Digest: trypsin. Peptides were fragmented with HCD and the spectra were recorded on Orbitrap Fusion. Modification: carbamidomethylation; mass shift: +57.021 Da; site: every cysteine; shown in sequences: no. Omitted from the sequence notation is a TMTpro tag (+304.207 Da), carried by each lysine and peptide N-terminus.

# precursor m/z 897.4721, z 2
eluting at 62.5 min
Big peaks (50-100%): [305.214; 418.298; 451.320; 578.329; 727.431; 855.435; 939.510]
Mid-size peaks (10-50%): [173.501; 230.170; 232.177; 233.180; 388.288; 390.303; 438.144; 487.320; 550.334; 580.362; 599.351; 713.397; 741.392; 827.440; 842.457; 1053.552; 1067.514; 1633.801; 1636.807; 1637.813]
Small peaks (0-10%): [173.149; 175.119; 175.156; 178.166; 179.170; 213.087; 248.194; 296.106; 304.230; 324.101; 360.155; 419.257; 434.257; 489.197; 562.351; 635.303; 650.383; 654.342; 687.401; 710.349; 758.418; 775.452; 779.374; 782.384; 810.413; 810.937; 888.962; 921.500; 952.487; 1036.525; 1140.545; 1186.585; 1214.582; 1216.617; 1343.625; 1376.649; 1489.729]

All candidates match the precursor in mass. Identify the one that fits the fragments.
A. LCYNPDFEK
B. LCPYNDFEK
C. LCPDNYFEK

Candidate A. b and y ions matched: 16 for A, 12 for B and 10 for C.

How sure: 99%
Peak assignments: 213.087 [int PD]; 296.106 [int CY-CO]; 305.214 [intact tag]; 324.101 [int CY]; 360.155 [int PDF]; 390.303 [a1]; 418.298 [b1]; 438.144 [int CYN]; 451.320 [y1]; 489.197 [int PDFE]; 550.334 [a2]; 562.351 [y2-H2O]; 578.329 [b2]; 580.362 [y2]; 713.397 [a3]; 727.431 [y3]; 741.392 [b3]; 827.440 [a4]; 842.457 [y4]; 855.435 [b4]; 888.962 [precursor-NH3++]; 921.500 [y5-H2O]; 939.510 [y5]; 952.487 [b5]; 1036.525 [y6-NH3]; 1053.552 [y6]; 1067.514 [b6]; 1186.585 [a7]; 1214.582 [b7]; 1216.617 [y7]; 1343.625 [b8]; 1376.649 [y8]